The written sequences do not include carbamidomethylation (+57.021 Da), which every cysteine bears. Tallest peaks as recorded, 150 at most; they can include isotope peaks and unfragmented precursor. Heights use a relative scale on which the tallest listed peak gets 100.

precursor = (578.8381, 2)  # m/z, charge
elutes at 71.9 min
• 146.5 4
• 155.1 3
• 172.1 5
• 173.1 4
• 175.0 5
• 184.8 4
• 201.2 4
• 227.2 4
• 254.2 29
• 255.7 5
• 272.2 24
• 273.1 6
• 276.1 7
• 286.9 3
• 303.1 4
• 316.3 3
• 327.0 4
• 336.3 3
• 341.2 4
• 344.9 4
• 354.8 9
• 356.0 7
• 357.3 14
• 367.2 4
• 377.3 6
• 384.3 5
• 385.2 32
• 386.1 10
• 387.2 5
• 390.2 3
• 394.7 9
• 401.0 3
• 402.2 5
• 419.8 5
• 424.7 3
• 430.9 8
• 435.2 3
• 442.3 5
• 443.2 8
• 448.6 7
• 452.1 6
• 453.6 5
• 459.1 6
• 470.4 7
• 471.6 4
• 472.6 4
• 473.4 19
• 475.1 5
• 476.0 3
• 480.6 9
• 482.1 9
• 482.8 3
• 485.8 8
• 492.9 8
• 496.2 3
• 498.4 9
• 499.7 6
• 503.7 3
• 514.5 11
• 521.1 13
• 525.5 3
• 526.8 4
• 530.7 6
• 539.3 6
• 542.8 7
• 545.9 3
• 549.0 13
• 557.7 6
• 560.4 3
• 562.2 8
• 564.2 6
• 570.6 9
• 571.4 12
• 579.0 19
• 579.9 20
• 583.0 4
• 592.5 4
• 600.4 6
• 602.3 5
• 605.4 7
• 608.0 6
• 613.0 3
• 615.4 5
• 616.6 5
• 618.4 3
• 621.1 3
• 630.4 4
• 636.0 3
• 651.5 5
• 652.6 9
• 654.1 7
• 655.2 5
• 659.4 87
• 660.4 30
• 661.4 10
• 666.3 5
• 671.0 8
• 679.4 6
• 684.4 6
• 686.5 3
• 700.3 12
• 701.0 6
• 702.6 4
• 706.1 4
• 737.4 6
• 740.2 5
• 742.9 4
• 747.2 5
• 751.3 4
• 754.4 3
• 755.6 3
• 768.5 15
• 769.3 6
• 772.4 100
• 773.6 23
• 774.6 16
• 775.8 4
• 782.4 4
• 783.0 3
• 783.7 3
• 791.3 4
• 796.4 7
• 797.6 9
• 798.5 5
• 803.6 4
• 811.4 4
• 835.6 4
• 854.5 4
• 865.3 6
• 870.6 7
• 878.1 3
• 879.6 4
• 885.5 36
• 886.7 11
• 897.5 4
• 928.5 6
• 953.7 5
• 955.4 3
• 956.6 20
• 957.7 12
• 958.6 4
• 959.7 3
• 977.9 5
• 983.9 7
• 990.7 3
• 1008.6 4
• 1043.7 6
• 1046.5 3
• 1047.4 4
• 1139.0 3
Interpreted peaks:
ion	m/z
y(3)+ +GAR	303.1
y(4)+ +V	402.2
y(5)+ +A	473.4
y(7)+ +GE	659.4
y(8)+ +I	772.4
y(9)+ +L	885.5
y(9)++	443.2
y(10)+ +A	956.6
y(11)+ +S	1043.7
b(2)+ +LS	201.2
b(3)+ +A	272.2
b(4)+ +L	385.2
b(5)+ +I	498.4
b(7)+ +GE	684.4
b(9)+ +AV	854.5
y(4)-H2O+	384.3
b(3)-H2O+	254.2
a(4)+	357.3
b(4)+ isotope	386.1
y(7)+ isotope	660.4
y(8)+ isotope	773.6
y(9)+ isotope	886.7
y(10)+ isotope	957.7
Likeliest peptide: LSALIGEAVGAR
Est. probability: 99%
Alternatives: none
PTMs: none | Monoisotopic mass: 1155.6612 Da | Error: +0.4 ppm | Share of listed intensity explained: 41% | Backbone bonds with an ion: 8 of 11 | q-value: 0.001 | Protein match: Nucleolar protein 56 (NOP56, O00567) | Protein's organism: Homo sapiens | Measured neutral mass: 1155.662 Da

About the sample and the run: Sample organism: Homo sapiens. The sample: strain: HEK293 Flp-In T-REx; material: centrosome-nucleus complexes; extract: streptavidin pull-down (BioID). The peptides result from digestion with trypsin. The fragmentation method was CID, and the measurements were made on Orbitrap Fusion. Expect fragment mass errors of up to 0.5 m/z.